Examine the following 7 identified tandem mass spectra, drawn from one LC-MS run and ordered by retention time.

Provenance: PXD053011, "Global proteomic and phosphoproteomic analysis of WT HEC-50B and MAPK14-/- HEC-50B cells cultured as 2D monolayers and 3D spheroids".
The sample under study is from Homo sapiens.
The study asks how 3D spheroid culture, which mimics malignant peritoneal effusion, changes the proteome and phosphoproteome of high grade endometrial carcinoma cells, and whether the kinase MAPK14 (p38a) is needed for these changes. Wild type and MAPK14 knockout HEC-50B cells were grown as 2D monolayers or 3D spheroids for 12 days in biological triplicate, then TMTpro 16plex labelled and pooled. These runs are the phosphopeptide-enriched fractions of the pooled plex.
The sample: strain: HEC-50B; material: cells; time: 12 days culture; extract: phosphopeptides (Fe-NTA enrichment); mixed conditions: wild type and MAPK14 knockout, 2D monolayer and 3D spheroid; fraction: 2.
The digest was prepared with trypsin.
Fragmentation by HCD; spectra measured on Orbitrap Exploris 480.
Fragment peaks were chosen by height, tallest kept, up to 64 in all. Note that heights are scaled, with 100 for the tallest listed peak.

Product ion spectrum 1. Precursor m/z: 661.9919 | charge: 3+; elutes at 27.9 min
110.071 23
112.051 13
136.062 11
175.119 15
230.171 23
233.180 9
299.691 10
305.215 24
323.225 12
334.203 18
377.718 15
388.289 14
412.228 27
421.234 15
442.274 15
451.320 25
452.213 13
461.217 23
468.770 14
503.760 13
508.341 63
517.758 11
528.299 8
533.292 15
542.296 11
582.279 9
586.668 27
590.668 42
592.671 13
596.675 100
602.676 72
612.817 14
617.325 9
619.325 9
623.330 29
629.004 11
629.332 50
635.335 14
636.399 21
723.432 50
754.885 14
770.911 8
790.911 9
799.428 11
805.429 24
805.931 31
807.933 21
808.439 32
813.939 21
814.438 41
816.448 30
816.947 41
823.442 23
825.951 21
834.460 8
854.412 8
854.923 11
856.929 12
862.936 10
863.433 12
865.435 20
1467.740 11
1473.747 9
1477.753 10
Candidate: [+304.2071]-HRS[+79.9663]SS[+79.9663]LESQGK[+304.2071]
P(correct): 85%
Alternative assignments: [+304.2071]-HRSS[+79.9663]S[+79.9663]LESQGK[+304.2071] [10%]
The fragments leave the site open.
Precursor error: +3.3 ppm
Backbone bonds with an ion: 6 of 10
Protein match: FERM domain-containing protein 4A (FRMD4A, Q9P2Q2)
Location: 707-717
Fragment assignments (top candidate): y1 at 451.320 | y2 at 508.341 | y3 at 636.399 | y4 at 723.432 | b1 at 442.274 | b2^2+ at 299.691 | y5-H2O at 834.460 | b3-H3PO4^2+ at 334.203 | b4-H3PO4^2+ at 377.718 | b5-H3PO4^2+ at 461.217 | b6-H3PO4^2+ at 517.758 | b7-H3PO4^2+ at 582.279 | prec-H3PO4^3+ at 629.332 | imm(H) at 110.071 | tag ion at 305.215

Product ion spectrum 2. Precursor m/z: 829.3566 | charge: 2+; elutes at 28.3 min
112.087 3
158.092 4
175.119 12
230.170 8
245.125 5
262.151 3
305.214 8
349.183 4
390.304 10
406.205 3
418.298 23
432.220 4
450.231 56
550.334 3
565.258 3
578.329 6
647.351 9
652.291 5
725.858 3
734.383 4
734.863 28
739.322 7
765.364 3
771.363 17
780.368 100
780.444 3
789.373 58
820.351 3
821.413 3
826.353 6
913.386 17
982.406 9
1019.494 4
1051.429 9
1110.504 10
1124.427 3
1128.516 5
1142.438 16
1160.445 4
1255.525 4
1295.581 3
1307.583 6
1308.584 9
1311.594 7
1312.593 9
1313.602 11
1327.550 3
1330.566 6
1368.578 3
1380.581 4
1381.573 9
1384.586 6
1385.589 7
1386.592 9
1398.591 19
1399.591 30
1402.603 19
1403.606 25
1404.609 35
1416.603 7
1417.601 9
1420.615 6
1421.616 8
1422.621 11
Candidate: [+304.2071]-LC[+57.0215]S[+79.9663]SSSSDTSSR
P(correct): 98%
Precursor error: -0.0 ppm
Backbone bonds with an ion: 11 of 11
Protein match: Zinc finger C3HC-type protein 1 (ZC3HC1, Q86WB0)
Location: 405-416
Fragment assignments: y1 at 175.119 | y2 at 262.151 | y3 at 349.183 | y4 at 450.231 | y5 at 565.258 | y6 at 652.291 | y7 at 739.322 | y8 at 826.353 | y9 at 913.386 | b1 at 418.298 | b2 at 578.329 | y1-NH3 at 158.092 | y2-NH3 at 245.125 | y4-H2O at 432.220 | y10-H3PO4 at 982.406 | y11-H3PO4 at 1142.438 | b3-H3PO4 at 647.351 | b4-H3PO4 at 734.383 | b5-H3PO4 at 821.413 | b8-H3PO4 at 1110.504 | a1 at 390.304 | a2 at 550.334 | prec-H3PO4^2+ at 780.368 | prec-H2O^2+ at 820.351 | imm(R-NH3) at 112.087 | tag ion at 305.214

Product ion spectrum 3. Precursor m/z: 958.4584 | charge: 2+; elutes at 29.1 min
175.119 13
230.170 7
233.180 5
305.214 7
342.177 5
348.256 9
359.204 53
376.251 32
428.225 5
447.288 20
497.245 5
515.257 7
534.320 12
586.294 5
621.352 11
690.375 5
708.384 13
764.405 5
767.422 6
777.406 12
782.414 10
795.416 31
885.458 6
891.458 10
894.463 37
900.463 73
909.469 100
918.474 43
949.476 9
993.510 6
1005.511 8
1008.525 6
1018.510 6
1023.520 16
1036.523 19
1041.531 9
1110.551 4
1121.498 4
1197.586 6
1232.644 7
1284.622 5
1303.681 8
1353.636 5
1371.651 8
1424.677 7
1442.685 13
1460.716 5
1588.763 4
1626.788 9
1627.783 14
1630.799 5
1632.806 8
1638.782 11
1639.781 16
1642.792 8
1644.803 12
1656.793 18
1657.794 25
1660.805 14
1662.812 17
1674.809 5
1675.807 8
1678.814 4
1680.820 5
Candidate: [+304.2071]-AASSSSPGSPVASS[+79.9663]PSR
P(correct): 98%
Precursor error: +0.7 ppm
Backbone bonds with an ion: 11 of 16
Protein match: Golgi-specific brefeldin A-resistance guanine nucleotide exchange factor 1 (GBF1, Q92538)
Location: 1777-1793
Fragment assignments: y1 at 175.119 | y3 at 359.204 | y11 at 1121.498 | b1 at 376.251 | b2 at 447.288 | b3 at 534.320 | b4 at 621.352 | b5 at 708.384 | b6 at 795.416 | b9 at 1036.523 | b11 at 1232.644 | b12 at 1303.681 | y3-NH3 at 342.177 | y4-H3PO4 at 428.225 | y5-H3PO4 at 515.257 | y6-H3PO4 at 586.294 | y8-H3PO4 at 782.414 | y11-H3PO4 at 1023.520 | y12-H3PO4 at 1110.551 | y13-H3PO4 at 1197.586 | y14-H3PO4 at 1284.622 | y15-H3PO4 at 1371.651 | y16-H3PO4 at 1442.685 | b5-H2O at 690.375 | b6-H2O at 777.406 | b9-H2O at 1018.510 | a1 at 348.256 | a6 at 767.422 | a9 at 1008.525 | prec-H3PO4^2+ at 909.469 | tag ion at 305.214

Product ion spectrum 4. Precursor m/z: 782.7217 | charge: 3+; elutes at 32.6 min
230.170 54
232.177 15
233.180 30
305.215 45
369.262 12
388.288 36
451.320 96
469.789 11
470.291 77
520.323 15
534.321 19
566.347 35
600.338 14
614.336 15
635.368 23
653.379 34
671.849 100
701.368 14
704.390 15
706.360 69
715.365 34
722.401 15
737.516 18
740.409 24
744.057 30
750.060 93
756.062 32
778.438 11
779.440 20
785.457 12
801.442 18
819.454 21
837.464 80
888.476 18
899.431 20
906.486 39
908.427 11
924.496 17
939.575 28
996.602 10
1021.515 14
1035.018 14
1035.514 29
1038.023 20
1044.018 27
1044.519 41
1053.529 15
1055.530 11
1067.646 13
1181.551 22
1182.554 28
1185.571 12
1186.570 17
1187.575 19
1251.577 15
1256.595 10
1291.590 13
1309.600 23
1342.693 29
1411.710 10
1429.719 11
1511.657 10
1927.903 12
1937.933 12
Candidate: [+304.2071]-K[+304.2071]SDGAC[+57.0215]DS[+79.9663]PSSDK[+304.2071]
P(correct): 95%
Precursor error: +1.7 ppm
Backbone bonds with an ion: 11 of 12
Protein match: Tyrosine-protein kinase BAZ1B (BAZ1B, Q9UIG0)
Location: 151-163
Fragment assignments: y1 at 451.320 | y2 at 566.347 | y3 at 653.379 | y4 at 740.409 | y5 at 837.464 | b1 at 737.516 | b1^2+ at 369.262 | b3 at 939.575 | b3^2+ at 470.291 | b4 at 996.602 | b5^2+ at 534.321 | b6^2+ at 614.336 | b7 at 1342.693 | b7^2+ at 671.849 | y3-H2O at 635.368 | y4-H2O at 722.401 | y5-H2O at 819.454 | y6-H3PO4 at 906.486 | y7-H3PO4 at 1021.515 | y8-H3PO4 at 1181.551 | y10-H3PO4 at 1309.600 | y12-H3PO4 at 1511.657 | b8-H3PO4 at 1411.710 | b8-H3PO4^2+ at 706.360 | b12-H3PO4^2+ at 899.431 | prec-H3PO4^3+ at 750.060 | tag ion at 305.215 | y8-H3PO4 M+1 at 1182.554

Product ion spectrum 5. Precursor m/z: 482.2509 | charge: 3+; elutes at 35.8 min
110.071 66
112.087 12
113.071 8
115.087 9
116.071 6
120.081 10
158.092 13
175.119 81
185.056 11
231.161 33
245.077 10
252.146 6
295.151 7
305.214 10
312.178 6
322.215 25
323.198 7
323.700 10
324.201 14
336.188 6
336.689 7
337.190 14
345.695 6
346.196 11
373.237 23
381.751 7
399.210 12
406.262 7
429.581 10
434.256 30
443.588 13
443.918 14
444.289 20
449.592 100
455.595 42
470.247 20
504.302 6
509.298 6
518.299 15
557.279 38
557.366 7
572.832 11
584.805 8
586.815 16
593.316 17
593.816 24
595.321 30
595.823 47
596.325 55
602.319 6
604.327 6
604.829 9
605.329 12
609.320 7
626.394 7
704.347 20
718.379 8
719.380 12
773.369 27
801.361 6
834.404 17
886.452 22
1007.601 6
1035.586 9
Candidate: [+304.2071]-RIS[+79.9663]FSASHR
P(correct): 99%
Precursor error: +0.0 ppm
Backbone bonds with an ion: 7 of 8
Protein match: 6-pyruvoyl tetrahydrobiopterin synthase (PTS, Q03393)
Location: 17-25
Fragment assignments: y1 at 175.119 | y2 at 312.178 | y3 at 399.210 | y4 at 470.247 | y5 at 557.279 | y6 at 704.347 | b1^2+ at 231.161 | y1-NH3 at 158.092 | y2-NH3 at 295.151 | y7-H3PO4 at 773.369 | y8-H3PO4 at 886.452 | b3-H3PO4^2+ at 322.215 | b7-H3PO4 at 1035.586 | b7-H3PO4^2+ at 518.299 | prec-H3PO4^3+ at 449.592 | imm(H) at 110.071 | imm(R-NH3) at 112.087 | imm(F) at 120.081 | tag ion at 305.214

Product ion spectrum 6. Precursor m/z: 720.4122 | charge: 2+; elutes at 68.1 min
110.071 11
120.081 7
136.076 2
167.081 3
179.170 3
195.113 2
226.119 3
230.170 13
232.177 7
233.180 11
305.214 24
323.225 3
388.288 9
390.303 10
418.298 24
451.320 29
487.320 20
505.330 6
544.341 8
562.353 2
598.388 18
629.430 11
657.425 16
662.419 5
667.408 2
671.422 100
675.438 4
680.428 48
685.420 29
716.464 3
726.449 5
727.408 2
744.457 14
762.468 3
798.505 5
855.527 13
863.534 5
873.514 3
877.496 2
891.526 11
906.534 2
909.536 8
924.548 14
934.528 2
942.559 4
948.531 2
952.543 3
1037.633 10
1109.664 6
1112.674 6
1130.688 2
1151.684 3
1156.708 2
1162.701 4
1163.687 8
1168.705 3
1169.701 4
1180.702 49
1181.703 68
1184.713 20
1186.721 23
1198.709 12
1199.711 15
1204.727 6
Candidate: [+304.2071]-LS[+79.9663]GLSFK[+304.2071]
P(correct): 99%
Precursor error: +1.1 ppm
Backbone bonds with an ion: 6 of 6
Protein match: MARCKS-related protein (MARCKSL1, P49006)
Location: 100-106
Fragment assignments: y1 at 451.320 | y2 at 598.388 | y3 at 685.420 | y4 at 798.505 | y5 at 855.527 | b1 at 418.298 | y3-H2O at 667.408 | y6-H3PO4 at 924.548 | b2-H3PO4 at 487.320 | b3-H3PO4 at 544.341 | b4-H3PO4 at 657.425 | b5-H3PO4 at 744.457 | b6-H3PO4 at 891.526 | a1 at 390.303 | prec-H3PO4^2+ at 671.422 | imm(F) at 120.081 | tag ion at 305.214

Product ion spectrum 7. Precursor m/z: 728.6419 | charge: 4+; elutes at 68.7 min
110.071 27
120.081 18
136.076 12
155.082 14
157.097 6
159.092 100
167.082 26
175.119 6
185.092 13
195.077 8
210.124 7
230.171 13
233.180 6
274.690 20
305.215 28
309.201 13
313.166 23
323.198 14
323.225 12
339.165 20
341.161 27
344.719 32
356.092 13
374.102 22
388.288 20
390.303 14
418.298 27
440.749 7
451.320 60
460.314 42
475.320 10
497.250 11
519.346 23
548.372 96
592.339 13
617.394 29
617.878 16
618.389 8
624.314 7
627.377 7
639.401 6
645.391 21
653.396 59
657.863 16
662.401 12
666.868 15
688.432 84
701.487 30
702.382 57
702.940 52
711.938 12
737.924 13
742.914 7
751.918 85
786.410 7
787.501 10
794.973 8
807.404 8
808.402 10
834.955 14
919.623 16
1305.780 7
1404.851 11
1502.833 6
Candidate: [+304.2071]-LK[+304.2071]S[+79.9663]PSMAVPSPGWVAS[+79.9663]PK[+304.2071]
P(correct): 98%
Precursor error: +2.9 ppm
Backbone bonds with an ion: 7 of 17
Protein match: B-cell CLL/lymphoma 9-like protein (BCL9L, Q86UU0)
Location: 995-1012
Fragment assignments: y1 at 451.320 | y2 at 548.372 | y2^2+ at 274.690 | y4 at 786.410 | y17^4+ at 624.314 | b1 at 418.298 | b6^2+ at 666.868 | b7^2+ at 702.382 | b8 at 1502.833 | b8^2+ at 751.918 | y3-H3PO4 at 617.394 | y3-H3PO4^2+ at 309.201 | y4-H3PO4 at 688.432 | y4-H3PO4^2+ at 344.719 | y5-H3PO4 at 787.501 | b3-H3PO4 at 919.623 | b3-H3PO4^2+ at 460.314 | b5-H2O^2+ at 592.339 | b6-H3PO4^2+ at 617.878 | b6-H2O^2+ at 657.863 | b7-H3PO4 at 1305.780 | b7-H3PO4^2+ at 653.396 | b8-H3PO4 at 1404.851 | b8-H2O^2+ at 742.914 | b10-H3PO4^2+ at 794.973 | b10-H2O^2+ at 834.955 | a1 at 390.303 | int(PG) at 155.082 | int(PS-CO) at 157.097 | int(PS-H2O) at 167.082 | int(PS) at 185.092 | int(PSPG) at 339.165 | int(PGW) at 341.161 | imm(W) at 159.092 | tag ion at 305.215